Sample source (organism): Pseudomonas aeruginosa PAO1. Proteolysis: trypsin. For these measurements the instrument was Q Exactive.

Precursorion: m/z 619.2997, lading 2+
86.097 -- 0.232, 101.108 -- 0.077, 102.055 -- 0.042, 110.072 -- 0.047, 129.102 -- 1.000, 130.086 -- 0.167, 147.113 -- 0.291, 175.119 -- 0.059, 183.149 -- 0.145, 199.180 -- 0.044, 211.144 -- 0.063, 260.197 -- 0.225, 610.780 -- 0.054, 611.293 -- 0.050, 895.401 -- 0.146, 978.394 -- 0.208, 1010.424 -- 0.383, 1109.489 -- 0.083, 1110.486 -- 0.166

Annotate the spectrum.
147.11 (y1 +K) | 260.20 (y2 +I) | 895.40 (y7) | 1010.42 (y8 +D) | 1109.49 (y9 +V) | 978.39 (b8) | 129.10 (y1-H2O) | 130.09 (y1-NH3) | 211.14 (b2-NH3) | 101.11 (a1) | 610.78 (parent-NH3^2) | 86.10 (imm L/I) | 102.06 (imm E)

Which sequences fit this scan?
#1 KVDSQC[+57.0215]MEIK (near certain)

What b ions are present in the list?
b8.